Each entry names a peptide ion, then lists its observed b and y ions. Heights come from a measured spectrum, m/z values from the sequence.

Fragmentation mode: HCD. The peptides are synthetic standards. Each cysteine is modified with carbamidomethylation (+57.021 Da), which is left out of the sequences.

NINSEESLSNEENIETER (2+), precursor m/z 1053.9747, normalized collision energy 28
175.119/1100 (y(1)); 228.134/3200 (b(2)); 304.162/900 (y(2)); 342.177/1400 (b(3)); 405.209/2700 (y(3)); 429.209/1100 (b(4)); 534.252/4899 (y(4)); 558.252/900 (b(5))
647.336/1200 (y(5)); 687.294/1500 (b(6)); 761.379/2199 (y(6)); 774.326/1100 (b(7)); 775.352/100 (y(13)^2); 883.390/100 (y(15)^2); 887.411/1000 (b(8)); 890.421/2600 (y(7))
940.411/1000 (y(16)^2); 974.443/500 (b(9)); 1019.464/2199 (y(8)); 1088.485/100 (b(10)); 1133.507/3501 (y(9)); 1217.528/500 (b(11)); 1220.539/9999 (y(10)); 1333.623/2300 (y(11))
1346.571/300 (b(12)); 1420.655/3601 (y(12)); 1549.698/1700 (y(13)); 1573.698/400 (b(14)); 1678.740/300 (y(14)); 1765.772/400 (y(15)); 1879.815/100 (y(16))

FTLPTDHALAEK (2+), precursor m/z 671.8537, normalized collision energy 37
147.113/2400 (y(1)); 249.123/6264 (b(2)); 276.155/1067 (y(2)); 334.690/400 (y(6)^2); 347.193/1733 (y(3)); 392.203/400 (y(7)^2); 442.727/1333 (y(8)^2); 460.277/2134 (y(4))
491.254/9999 (y(9)^2); 531.314/2534 (y(5)); 547.796/933 (y(10)^2); 668.373/3601 (y(6)); 783.400/1866 (y(7)); 883.431/267 (b(8)); 884.447/2666 (y(8)); 981.500/8798 (y(9))
1094.584/933 (y(10)); 1195.632/267 (y(11))

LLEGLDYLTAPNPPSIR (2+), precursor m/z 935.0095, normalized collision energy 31
175.119/700 (y(1)); 227.175/2099 (b(2)); 288.203/200 (y(2)); 356.218/400 (b(3)); 375.235/200 (y(3)); 413.239/1300 (b(4)); 472.288/600 (y(4)); 526.324/300 (b(5))
569.341/3798 (y(5)); 641.350/600 (b(6)); 683.383/400 (y(6)); 780.436/9999 (y(7)); 804.414/700 (b(7)); 851.473/4699 (y(8)); 917.498/100 (b(8)); 952.521/8100 (y(9))
1065.605/4099 (y(10)); 1228.668/2700 (y(11)); 1343.695/3401 (y(12)); 1456.779/400 (y(13)); 1513.801/1100 (y(14)); 1642.844/600 (y(15))